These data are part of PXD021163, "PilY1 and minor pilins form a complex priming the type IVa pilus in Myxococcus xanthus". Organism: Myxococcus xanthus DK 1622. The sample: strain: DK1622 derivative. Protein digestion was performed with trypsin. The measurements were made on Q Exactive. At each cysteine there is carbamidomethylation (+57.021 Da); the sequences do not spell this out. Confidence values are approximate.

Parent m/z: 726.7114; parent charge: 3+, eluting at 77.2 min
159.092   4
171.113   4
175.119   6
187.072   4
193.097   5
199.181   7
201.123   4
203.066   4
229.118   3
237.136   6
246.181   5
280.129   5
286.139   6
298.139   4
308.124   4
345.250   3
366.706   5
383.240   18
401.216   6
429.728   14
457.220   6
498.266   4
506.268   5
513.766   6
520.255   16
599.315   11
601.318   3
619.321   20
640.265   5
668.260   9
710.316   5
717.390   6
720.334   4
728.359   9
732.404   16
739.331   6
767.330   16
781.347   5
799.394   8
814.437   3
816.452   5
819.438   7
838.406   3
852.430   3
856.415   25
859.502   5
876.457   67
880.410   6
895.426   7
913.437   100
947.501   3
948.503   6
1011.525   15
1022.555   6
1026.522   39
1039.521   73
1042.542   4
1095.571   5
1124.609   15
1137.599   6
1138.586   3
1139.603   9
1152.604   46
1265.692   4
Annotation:
171.113 → int LG
201.123 → int IS
237.136 → int HV
246.181 → y2
308.124 → int SGY
366.706 → b6(2+)
383.240 → y3
401.216 → b7-H2O(2+)
429.728 → b8-H2O(2+)
457.220 → y9(2+)
498.266 → y4
513.766 → y10(2+)
520.255 → b4
599.315 → y5
619.321 → b5
728.359 → y6
732.404 → b6
799.394 → y7
819.438 → b7
838.406 → y8-H2O
856.415 → y8
876.457 → b8
895.426 → y9-H2O
913.437 → y9
1011.525 → a9
1026.522 → y10
1039.521 → b9
1124.609 → a10
1139.603 → y11
1152.604 → b10
1265.692 → b11
Likeliest peptide: RFTDVISGYLLGGAETDHVK, almost certain, 99%
Chemical formula: C97H152N26O31
Calculated monoisotopic mass: 2177.1117 Da
Cleavages seen: 15 of 19
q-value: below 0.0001
Protein: DUF481 domain-containing protein (MXAN_6090, Q1CZE8)
Location: 170-189
Residues whose order the peaks leave open: R1-D4, V19-K20